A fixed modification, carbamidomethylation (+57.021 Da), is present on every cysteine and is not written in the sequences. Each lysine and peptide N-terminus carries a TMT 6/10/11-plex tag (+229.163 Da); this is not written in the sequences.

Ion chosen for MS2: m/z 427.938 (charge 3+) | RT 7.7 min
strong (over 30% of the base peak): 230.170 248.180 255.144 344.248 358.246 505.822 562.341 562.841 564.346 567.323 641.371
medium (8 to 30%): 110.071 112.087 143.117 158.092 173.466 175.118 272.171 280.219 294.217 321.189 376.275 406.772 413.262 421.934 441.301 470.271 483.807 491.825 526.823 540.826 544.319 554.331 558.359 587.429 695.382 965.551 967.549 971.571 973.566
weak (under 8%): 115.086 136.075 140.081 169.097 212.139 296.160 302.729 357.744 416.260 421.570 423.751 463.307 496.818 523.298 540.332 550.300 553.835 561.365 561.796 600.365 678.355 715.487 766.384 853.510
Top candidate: KQPPTPR
Confidence: 99%
Modifications: only the fixed ones | Molecular formula: C52[13C]8H102N14[15N]2O14 | Explained intensity: 36% | Backbone bonds with an ion: 5 of 6 | Protein: LIM-domain binding protein-domain-containing protein (CTHT_0004980, G0RY08) | Residues: 854-860 | Observed mass: 1280.792 Da | Stretches of unproven order: P4-T5
Fragment ions: 358.246 [b2(2+)], 567.323 [y5], 230.170 [tag ion], 255.144 [y2-NH3], 505.822 [b5(2+)], 175.118 [y1], 294.217 [b1(2+)], 695.382 [y6], 470.271 [y4], 272.171 [y2], 406.772 [b3(2+)], 158.092 [y1-NH3], 421.934 [prec-H2O(3+)], 112.087 [Imm-R-NH3], 587.429 [b1], 496.818 [b5-H2O(2+)], 715.487 [b2], 550.300 [y5-NH3], 296.160 [internal PPT], 678.355 [y6-NH3]

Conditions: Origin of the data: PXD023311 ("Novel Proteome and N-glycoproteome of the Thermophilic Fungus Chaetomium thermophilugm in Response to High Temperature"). Biological source: Thermochaetoides thermophila. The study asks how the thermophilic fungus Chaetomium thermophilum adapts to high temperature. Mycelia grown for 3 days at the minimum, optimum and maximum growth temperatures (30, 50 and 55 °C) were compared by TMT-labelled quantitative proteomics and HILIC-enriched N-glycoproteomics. Sample conditions: strain: CGMCC 3.17990; material: mycelium; medium: CCM medium; time: 3 days growth; temperature: 30, 50 and 55 °C mixed in one TMT set; fraction: 12. The enzyme used for digestion was trypsin. Run on Q Exactive Plus, fragmented with HCD.